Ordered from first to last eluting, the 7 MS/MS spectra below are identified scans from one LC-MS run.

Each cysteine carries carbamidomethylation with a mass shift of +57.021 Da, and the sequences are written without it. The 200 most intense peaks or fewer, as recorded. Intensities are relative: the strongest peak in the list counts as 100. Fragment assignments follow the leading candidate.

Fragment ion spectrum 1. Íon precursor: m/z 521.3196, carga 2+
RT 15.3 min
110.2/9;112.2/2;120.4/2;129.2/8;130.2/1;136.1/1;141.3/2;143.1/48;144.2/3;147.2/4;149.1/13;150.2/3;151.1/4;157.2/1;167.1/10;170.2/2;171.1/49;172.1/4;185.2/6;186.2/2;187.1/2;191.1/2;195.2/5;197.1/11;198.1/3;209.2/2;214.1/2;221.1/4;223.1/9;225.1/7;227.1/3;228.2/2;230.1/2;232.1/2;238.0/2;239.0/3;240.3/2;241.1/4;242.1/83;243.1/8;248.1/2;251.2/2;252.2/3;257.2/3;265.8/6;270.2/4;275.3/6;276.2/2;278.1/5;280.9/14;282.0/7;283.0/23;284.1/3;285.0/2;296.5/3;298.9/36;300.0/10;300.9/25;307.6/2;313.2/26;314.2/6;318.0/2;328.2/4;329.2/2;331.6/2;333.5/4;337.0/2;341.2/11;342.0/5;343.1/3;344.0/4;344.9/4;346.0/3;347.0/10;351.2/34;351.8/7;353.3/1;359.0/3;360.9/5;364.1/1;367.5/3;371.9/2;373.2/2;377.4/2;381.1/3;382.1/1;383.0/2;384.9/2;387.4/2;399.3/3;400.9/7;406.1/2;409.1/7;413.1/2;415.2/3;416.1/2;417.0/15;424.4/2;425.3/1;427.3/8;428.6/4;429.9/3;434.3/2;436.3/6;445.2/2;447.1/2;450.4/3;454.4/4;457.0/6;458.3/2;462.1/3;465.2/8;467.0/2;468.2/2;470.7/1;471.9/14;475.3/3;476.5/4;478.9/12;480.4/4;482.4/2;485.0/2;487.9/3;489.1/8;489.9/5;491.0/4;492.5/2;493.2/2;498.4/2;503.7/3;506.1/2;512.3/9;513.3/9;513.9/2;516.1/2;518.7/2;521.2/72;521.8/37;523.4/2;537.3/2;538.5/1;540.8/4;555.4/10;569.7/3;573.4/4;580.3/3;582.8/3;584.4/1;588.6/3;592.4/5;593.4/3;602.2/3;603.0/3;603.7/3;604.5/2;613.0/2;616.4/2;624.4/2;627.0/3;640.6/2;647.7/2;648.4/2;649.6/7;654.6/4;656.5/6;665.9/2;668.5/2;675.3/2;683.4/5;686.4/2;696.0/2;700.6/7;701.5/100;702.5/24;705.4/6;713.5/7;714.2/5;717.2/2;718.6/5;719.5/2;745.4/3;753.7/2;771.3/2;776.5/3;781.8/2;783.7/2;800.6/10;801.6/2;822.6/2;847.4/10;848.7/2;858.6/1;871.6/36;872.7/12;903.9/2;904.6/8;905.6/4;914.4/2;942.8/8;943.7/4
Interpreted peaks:
129.2	y(1)-H2O
143.1	a(2)
147.2	y(1)
171.1	b(2)
242.1	b(3)
275.3	y(2)
313.2	a(4)
341.2	b(4)
351.2	y(6)++
471.9	y(9)++
475.3	y(4)
512.3	parent-H2O++
668.5	b(7)
683.4	y(6)-H2O
701.5	y(6)
702.5	y(6) iso1
800.6	y(7)
801.6	y(7) iso1
871.6	y(8)
872.7	y(8) iso1
Ranked matches:
  VAAVPETVKK | 99%
Calculated monoisotopic mass: 1040.6230 Da
Bonds covered: 8 of 9
Stretches of unproven order: P5-E6

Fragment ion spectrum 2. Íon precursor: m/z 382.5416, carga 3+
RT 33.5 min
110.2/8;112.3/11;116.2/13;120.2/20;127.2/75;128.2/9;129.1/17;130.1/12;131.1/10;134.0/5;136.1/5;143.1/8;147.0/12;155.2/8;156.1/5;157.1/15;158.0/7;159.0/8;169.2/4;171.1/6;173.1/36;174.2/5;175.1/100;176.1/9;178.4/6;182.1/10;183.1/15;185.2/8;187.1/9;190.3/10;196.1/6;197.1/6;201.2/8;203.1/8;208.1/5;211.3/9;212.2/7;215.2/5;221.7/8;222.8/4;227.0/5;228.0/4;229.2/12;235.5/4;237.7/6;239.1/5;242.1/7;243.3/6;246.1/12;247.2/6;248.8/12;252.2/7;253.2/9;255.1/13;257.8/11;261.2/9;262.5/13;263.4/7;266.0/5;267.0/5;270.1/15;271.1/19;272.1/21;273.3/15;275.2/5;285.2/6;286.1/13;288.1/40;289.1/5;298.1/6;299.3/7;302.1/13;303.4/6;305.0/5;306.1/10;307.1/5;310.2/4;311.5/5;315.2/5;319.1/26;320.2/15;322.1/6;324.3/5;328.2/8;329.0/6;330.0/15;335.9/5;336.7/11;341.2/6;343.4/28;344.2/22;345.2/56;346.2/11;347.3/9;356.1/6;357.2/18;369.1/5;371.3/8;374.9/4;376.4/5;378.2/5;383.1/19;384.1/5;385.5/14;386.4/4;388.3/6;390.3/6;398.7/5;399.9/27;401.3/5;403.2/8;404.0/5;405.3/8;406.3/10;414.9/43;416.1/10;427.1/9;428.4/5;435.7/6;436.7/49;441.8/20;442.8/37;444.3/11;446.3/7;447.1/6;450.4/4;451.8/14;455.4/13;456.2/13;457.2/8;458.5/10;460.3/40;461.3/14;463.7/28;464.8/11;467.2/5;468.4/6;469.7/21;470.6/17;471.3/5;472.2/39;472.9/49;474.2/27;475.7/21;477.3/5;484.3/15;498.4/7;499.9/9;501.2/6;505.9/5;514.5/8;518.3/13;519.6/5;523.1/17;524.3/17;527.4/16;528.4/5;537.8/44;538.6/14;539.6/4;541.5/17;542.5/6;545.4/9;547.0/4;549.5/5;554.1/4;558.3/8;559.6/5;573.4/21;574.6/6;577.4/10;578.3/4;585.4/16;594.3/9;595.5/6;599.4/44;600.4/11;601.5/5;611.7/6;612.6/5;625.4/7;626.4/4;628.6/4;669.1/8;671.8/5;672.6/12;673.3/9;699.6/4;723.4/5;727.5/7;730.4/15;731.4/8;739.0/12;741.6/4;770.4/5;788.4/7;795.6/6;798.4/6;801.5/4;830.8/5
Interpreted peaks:
157.1	y(1)-H2O
173.1	y(3)++
175.1	y(1) or a(2)
203.1	b(2)
246.1	y(2)
345.2	y(3)
414.9	y(7)++
460.3	y(4)
461.3	y(4) iso1
472.2	y(8)++
474.2	b(4)
537.8	y(9)++
573.4	y(5) or b(5)
Ranked matches:
  AMDRVIDVAR | 99%
Calculated monoisotopic mass: 1144.6023 Da
Bonds covered: 7 of 9
Stretches of unproven order: V5-I6, A9-R10

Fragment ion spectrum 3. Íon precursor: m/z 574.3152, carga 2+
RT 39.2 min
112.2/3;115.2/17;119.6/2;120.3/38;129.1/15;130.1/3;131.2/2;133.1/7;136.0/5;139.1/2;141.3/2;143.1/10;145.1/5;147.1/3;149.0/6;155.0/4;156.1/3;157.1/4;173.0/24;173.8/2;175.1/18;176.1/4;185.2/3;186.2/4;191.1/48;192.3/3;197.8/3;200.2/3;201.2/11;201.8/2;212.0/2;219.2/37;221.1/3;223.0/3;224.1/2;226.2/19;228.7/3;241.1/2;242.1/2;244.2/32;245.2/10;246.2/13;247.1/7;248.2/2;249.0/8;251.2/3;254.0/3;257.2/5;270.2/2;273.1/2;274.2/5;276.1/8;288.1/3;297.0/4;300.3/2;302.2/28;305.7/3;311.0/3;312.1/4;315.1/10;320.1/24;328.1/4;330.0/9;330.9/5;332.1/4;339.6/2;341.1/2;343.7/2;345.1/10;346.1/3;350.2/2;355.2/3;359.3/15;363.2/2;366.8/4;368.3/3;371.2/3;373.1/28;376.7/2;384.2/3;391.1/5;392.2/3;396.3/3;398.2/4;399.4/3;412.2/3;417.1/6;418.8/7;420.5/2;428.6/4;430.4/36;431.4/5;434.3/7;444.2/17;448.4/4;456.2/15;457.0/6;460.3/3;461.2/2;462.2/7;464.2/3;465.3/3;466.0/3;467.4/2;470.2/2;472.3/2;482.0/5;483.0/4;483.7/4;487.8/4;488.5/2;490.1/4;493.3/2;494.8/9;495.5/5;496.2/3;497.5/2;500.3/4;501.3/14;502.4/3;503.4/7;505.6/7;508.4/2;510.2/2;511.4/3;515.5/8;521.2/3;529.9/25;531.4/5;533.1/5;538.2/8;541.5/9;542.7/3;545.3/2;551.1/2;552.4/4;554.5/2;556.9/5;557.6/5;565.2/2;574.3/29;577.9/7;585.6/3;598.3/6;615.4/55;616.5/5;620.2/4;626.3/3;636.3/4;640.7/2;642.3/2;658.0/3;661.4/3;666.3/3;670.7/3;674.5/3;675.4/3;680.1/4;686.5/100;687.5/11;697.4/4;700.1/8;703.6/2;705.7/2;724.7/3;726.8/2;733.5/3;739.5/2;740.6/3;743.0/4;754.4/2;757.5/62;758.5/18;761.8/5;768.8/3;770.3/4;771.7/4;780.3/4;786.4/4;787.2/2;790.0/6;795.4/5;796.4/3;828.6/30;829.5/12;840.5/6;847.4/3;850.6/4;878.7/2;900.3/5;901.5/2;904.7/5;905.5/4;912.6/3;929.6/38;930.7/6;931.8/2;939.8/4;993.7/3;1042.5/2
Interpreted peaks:
120.3	imm. F
175.1	y(1)
191.1	a(2)
201.2	b(2)-H2O
219.2	b(2)
246.2	y(2)
302.2	b(3)-H2O
320.1	b(3)
359.3	y(3)
373.1	b(4)-H2O
430.4	y(4)
431.4	y(4) iso1
434.3	a(5)
444.2	b(5)-H2O
501.3	y(5)
502.4	y(5) iso1
529.9	y(11)-H2O++
615.4	y(6)
616.5	y(6) iso1
686.5	y(7)
687.5	y(7) iso1
757.5	y(8)
758.5	y(8) iso1
828.6	y(9)
829.5	y(9) iso1
929.6	y(10)
930.7	y(10) iso1
Ranked matches:
  AFTAAANAAIAR | 99%
Calculated monoisotopic mass: 1146.6146 Da
Bonds covered: 10 of 11
Stretches of unproven order: A1-F2

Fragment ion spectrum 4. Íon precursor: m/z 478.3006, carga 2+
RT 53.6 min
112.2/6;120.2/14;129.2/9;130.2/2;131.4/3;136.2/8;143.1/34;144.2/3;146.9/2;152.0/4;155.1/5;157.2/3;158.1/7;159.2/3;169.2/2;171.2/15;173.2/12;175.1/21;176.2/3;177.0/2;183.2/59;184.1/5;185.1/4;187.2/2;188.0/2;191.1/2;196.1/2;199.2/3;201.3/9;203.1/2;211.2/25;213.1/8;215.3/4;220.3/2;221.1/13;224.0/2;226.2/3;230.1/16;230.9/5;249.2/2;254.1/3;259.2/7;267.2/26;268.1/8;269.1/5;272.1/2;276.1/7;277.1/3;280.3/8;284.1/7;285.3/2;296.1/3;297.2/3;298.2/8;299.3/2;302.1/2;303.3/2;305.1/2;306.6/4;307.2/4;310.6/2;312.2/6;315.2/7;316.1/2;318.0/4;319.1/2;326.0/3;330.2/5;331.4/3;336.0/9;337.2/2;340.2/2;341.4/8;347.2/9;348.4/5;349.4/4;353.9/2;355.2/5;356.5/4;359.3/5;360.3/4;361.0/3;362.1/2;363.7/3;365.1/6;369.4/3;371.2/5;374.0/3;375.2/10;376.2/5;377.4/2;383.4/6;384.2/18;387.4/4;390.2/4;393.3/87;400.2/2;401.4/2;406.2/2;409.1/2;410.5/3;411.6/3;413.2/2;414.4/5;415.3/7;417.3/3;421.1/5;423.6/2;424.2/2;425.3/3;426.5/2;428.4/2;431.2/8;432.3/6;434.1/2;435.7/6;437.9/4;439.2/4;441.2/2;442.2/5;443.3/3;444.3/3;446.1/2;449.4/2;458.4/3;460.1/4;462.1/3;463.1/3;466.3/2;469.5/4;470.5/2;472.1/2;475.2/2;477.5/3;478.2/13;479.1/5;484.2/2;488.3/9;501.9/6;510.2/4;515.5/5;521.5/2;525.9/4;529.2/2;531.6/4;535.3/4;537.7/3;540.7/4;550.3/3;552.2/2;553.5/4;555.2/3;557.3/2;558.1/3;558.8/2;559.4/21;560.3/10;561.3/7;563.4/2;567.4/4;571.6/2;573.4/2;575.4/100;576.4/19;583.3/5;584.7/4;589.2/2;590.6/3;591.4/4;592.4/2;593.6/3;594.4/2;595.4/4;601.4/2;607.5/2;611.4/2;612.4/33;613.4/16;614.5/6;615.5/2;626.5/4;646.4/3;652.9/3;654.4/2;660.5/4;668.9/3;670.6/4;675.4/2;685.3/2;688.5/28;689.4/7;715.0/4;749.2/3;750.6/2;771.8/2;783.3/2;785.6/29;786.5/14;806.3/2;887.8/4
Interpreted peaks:
143.1	a(2)
171.2	b(2)
175.1	y(1)
375.2	y(3)
393.3	y(7)++
488.3	y(4)
575.4	y(5)
576.4	y(5) iso1
688.5	y(6)
689.4	y(6) iso1
785.6	y(7)
786.5	y(7) iso1
Ranked matches:
  AVPLSLVTR | 99%
Calculated monoisotopic mass: 954.5862 Da
Bonds covered: 6 of 8
Stretches of unproven order: A1-V2, V7-T8

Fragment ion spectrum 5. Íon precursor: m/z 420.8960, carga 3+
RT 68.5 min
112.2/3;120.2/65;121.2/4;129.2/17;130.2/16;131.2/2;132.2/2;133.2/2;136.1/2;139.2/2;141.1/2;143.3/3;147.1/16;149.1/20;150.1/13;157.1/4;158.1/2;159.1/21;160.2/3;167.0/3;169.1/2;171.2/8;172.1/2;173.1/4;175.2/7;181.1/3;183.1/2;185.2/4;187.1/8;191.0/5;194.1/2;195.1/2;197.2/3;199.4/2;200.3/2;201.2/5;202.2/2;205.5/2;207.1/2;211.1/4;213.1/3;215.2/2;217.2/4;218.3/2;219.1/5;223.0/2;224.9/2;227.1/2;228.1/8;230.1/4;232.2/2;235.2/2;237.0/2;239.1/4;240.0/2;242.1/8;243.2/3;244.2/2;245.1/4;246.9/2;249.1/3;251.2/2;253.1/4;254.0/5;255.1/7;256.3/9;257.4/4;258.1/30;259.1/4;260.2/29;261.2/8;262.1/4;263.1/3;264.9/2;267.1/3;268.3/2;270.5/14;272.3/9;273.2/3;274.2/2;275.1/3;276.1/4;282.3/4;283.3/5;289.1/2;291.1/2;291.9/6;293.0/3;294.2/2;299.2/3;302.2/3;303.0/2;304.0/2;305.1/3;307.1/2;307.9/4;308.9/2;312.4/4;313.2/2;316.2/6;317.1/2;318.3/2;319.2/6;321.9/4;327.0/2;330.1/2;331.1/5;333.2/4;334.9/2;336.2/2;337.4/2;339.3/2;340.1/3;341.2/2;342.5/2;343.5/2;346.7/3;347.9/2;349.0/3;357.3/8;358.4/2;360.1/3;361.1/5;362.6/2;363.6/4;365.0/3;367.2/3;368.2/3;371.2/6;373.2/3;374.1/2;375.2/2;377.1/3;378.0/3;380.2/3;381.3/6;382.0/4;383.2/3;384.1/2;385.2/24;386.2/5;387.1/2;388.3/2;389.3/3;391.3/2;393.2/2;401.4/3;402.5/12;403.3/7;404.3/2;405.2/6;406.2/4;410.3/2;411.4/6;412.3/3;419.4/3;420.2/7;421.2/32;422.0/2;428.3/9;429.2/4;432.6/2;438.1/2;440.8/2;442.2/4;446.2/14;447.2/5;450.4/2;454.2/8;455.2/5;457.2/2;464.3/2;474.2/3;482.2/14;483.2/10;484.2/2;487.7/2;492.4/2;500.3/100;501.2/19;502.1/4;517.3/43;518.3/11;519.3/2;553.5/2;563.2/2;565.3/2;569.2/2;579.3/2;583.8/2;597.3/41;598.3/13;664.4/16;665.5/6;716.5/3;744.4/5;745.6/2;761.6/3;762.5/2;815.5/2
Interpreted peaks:
120.2	imm. F
147.1	y(1)
159.1	imm. W
256.3	b(2)
260.2	y(2)
385.2	b(3)
386.2	b(3) iso1
428.3	y(3)-H2O
446.2	y(3)
447.2	y(3) iso1
482.2	b(4)-H2O
500.3	b(4)
517.3	y(4)
518.3	y(4) iso1
597.3	b(5)
598.3	b(5) iso1
664.4	y(5)
665.5	y(5) iso1
Ranked matches:
  RVEDPFAWLK | 99%
Calculated monoisotopic mass: 1259.6663 Da
Bonds covered: 8 of 9
Stretches of unproven order: R1-V2

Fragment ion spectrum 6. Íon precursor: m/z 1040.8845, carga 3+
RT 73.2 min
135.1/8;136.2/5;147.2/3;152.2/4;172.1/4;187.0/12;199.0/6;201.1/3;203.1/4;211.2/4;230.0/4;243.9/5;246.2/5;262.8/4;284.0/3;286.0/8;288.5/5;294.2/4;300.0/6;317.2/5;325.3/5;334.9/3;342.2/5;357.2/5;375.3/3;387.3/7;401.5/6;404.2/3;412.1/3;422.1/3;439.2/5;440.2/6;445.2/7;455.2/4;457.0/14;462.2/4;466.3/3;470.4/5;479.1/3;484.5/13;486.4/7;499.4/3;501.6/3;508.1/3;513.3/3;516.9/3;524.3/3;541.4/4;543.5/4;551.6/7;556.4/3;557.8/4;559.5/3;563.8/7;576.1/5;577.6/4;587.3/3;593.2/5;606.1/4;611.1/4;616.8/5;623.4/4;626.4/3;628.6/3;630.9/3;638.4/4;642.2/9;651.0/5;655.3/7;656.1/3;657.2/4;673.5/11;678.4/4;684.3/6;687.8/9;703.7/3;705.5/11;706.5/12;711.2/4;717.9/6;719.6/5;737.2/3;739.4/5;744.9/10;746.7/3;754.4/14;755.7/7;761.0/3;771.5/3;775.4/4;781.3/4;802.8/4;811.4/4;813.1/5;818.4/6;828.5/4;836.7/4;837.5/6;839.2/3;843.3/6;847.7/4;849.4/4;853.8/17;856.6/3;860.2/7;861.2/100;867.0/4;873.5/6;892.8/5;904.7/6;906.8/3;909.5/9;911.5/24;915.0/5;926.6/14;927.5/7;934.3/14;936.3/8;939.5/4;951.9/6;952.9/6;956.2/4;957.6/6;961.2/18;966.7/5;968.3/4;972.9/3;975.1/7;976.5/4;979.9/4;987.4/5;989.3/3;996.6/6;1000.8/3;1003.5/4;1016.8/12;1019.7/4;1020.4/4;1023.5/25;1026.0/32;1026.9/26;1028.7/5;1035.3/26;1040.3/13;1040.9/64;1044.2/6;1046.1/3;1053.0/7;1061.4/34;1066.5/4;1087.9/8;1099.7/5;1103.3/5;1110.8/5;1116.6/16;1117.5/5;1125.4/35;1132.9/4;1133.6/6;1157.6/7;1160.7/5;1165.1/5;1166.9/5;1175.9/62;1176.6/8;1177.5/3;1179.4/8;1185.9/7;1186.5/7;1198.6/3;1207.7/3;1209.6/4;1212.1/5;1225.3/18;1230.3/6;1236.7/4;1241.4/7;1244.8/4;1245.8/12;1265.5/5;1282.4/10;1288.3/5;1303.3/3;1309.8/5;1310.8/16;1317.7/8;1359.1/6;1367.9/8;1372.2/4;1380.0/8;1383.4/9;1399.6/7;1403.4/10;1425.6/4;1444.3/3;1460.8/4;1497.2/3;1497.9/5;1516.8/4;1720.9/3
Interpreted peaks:
147.2	y(1)
203.1	b(2)
387.3	b(4)
457.0	y(9)++
754.4	b(8)-NH3
771.5	b(8)
861.2	y(17)++
961.2	y(19)++
1016.8	y(20)-H2O++
1026.0	y(20)++
1061.4	y(21)++
1125.4	y(22)++
1175.9	y(23)++
1225.3	y(24)++
1282.4	y(25)++
1310.8	y(26)++
1367.9	y(27)++
1403.4	y(28)++
Ranked matches:
  MALANGNVTQAEVTPPLLDTGDRVPVTAAAK | 99%
Calculated monoisotopic mass: 3119.6285 Da
Bonds covered: 14 of 30
Stretches of unproven order: M1-A2, V13-T14, P15-D22, R23-A30

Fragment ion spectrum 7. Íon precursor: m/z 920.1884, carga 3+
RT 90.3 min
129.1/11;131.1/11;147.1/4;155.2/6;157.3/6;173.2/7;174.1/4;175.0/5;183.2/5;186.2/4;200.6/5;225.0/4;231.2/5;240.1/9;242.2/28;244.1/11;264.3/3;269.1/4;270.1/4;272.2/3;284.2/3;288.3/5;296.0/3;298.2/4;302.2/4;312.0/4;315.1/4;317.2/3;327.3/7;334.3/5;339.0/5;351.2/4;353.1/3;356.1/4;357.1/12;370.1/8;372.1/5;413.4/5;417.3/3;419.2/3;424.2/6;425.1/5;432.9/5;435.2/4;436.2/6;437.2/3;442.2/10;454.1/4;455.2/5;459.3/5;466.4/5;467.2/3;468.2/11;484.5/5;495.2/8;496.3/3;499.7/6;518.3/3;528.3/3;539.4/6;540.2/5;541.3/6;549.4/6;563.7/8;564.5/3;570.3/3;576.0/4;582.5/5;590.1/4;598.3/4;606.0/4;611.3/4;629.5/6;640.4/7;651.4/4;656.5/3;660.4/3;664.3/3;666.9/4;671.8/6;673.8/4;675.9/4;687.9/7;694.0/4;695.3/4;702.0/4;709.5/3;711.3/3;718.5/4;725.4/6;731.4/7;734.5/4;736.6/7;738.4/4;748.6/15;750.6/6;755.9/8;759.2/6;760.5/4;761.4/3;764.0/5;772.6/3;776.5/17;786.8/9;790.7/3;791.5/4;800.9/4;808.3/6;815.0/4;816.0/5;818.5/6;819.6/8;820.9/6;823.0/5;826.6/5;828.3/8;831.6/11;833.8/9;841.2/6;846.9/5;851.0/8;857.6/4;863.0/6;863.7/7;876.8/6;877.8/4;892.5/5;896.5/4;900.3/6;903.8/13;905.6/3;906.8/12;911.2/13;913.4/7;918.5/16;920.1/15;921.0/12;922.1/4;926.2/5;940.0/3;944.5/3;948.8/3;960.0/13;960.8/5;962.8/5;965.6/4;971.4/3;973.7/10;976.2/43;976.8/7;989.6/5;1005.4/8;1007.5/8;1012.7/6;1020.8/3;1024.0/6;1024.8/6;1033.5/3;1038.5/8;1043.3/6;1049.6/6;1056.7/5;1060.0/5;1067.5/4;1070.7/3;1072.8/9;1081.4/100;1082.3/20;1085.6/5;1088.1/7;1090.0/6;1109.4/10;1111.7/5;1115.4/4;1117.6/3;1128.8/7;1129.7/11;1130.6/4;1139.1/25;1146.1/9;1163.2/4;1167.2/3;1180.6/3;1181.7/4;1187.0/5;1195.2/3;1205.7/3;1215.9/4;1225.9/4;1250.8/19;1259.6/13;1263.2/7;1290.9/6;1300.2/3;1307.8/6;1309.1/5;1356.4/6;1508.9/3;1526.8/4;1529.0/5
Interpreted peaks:
175.0	y(1)
242.2	b(2)
370.1	b(3)
435.2	y(3)
598.3	b(5)
695.3	b(6)
828.3	y(15)++
831.6	y(7)
905.6	b(8)
976.2	y(19)++
1033.5	b(10)
1081.4	y(21)++
1129.7	y(22)-H2O++
1139.1	y(22)++
1259.6	y(24)++
Ranked matches:
  LQQLDPLPAGAKPTISPISPIGEIFR | 99%
Calculated monoisotopic mass: 2757.5429 Da
Bonds covered: 12 of 25
Stretches of unproven order: L1-Q2, A9-G10, K12-S19, P20-E23, I24-F25

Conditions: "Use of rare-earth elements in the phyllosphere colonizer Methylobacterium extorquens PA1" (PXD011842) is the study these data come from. Sample origin: Methylorubrum extorquens PA1. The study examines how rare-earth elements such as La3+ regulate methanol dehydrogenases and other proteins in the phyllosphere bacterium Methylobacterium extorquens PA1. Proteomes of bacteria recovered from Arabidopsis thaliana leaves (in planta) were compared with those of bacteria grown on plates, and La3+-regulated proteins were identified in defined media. Recorded for this sample: strain: PA1; material: bacterial cells. Digestion protease: trypsin. Instrument = Orbitrap Fusion; fragmentation = HCD. Fragments were measured at unit resolution, so match them within 0.5 m/z.